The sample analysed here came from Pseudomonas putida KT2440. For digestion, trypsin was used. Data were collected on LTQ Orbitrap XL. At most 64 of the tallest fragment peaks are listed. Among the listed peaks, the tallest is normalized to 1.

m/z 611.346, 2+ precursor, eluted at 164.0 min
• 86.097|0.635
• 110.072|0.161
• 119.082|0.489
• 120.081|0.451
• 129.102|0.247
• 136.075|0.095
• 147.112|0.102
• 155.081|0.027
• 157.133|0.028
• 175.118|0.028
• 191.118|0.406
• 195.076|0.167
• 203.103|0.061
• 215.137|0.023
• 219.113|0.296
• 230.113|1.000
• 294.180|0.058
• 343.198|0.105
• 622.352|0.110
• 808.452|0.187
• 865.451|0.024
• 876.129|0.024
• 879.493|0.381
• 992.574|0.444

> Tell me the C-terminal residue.
K, that is, lysine.

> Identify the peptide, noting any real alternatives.
TQLASVFNTLK, 99%

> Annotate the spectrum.
230.11: b2
86.10: imm L/I
120.08: imm F
992.57: y9
879.49: y8
129.10: y1-H2O
808.45: y7
622.35: y5
343.20: b3
147.11: y1
215.14: int TL

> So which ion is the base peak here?
At m/z 230.113: b2, corresponding to the first 2 residues (TQ), charge 1+.

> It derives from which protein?
Surface adhesion protein (PP_0168, Q88RG2), residues 8180 to 8190.